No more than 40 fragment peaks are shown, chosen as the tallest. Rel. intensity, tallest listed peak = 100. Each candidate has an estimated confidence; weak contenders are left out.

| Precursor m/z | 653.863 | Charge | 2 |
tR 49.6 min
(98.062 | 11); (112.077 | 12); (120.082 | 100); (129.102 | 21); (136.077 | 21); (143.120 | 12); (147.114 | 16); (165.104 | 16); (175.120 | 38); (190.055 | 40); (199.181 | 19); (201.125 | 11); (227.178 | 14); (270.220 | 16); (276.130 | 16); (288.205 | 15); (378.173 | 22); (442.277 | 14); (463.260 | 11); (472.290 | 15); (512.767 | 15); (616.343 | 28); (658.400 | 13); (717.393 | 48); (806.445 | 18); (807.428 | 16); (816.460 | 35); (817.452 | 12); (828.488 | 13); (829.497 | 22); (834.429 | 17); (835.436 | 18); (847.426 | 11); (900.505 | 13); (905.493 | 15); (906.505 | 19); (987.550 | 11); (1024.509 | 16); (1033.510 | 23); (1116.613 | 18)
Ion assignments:
175.12: y1 +R
288.21: y2 +I
472.29: y4 +PS
616.34: y6 +GS
717.39: y7 +T
816.46: y8 +V
227.18: b2 +LI
378.17: b3 +C(triox)
835.44: b8
199.18: a2
807.43: a8
Candidate: LIC(triox)LVTGSPSIR
Confidence in the match: fairly high, 90%
Monoisotopic mass: 1305.6962 Da | Matched intensity: 33% | Backbone bonds with an ion: 8 of 11 | Protein: Aspartate--tRNA ligase, mitochondrial (DARS2, Q6PI48) | Observed mass: 1305.711 Da

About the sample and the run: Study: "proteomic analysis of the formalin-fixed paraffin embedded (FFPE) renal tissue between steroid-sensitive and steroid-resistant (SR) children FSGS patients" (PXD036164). Species of origin: Homo sapiens. FFPE sections deparaffinized (xylene, ethanol series), lysed/reduced/alkylated at 99°C, trypsin digested, C18 desalted; EASY-nLC 1200 C18 75 min gradient on Q Exactive HF-X, DDA, HCD. The sample: material: kidney biopsy, formalin-fixed paraffin-embedded; clinical group: focal segmental glomerulosclerosis (children). Protein cleavage by trypsin. How were the ions fragmented? By HCD.